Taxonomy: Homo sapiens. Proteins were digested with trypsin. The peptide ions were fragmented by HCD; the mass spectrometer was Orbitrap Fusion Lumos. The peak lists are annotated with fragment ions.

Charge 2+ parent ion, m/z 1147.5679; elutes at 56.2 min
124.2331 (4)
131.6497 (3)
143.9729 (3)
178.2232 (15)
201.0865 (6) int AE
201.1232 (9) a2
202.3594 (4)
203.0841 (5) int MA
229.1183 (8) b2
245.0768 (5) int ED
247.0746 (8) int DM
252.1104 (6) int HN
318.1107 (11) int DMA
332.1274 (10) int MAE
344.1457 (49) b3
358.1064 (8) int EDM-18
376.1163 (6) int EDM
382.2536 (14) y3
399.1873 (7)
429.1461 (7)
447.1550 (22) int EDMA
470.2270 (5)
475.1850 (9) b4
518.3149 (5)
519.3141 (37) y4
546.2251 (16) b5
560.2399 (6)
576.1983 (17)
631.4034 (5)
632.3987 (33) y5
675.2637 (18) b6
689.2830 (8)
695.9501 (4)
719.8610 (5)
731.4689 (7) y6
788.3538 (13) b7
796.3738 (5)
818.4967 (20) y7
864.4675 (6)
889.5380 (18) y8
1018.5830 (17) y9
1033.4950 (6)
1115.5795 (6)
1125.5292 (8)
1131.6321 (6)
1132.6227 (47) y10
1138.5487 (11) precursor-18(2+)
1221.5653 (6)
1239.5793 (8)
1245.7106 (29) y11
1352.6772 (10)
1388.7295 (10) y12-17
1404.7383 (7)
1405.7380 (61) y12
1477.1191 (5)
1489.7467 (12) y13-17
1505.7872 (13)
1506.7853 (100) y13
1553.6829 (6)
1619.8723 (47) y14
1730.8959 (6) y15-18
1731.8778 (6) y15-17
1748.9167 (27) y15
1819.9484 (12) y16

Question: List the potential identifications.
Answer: VEDMAELTC(cam)LNEASVLHNLK(+8)
Confidence: 99%
Other contenders: none close

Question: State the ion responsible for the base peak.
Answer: Identity of m/z 1506.7853: y13 - the last 13 residues (TCLNEASVLHNLK), charge 1+.

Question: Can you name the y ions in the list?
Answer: y3, y4, y5, y6, y7, y8, y9, y10, y11, y12, y13, y14, y15 and y16.

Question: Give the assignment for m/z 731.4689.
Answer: The m/z 731.4689 peak is y6, meaning the last 6 residues (VLHNLK), charge 1+.

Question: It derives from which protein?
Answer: Myosin-10 (MYH10, P35580), residues 87 to 106 (not unique: other genes encoding it, 1).